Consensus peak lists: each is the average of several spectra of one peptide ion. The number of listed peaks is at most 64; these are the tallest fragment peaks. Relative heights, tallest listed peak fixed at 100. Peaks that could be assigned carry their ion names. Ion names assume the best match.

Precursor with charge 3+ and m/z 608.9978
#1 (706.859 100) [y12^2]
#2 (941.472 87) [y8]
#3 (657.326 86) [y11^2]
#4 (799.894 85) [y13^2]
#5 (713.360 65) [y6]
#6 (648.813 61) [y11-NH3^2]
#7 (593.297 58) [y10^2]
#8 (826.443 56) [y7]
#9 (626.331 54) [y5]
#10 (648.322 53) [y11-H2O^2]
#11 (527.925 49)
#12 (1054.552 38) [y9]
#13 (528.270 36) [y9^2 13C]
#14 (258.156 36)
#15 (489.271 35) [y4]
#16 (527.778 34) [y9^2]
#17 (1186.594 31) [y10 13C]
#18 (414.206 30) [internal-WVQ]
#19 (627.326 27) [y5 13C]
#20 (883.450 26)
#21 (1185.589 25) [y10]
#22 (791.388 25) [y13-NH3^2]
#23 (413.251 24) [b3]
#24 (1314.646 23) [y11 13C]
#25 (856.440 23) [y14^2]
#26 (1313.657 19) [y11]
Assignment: LLWVQMLDLSHNSLR
Probability: 99%
Theoretical neutral mass: 1823.9716 Da
Bond coverage: 11 of 14
Residues the ladder does not order: N12-R15

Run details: Organism: Zea mays. The technique used to fragment the peptides was CID.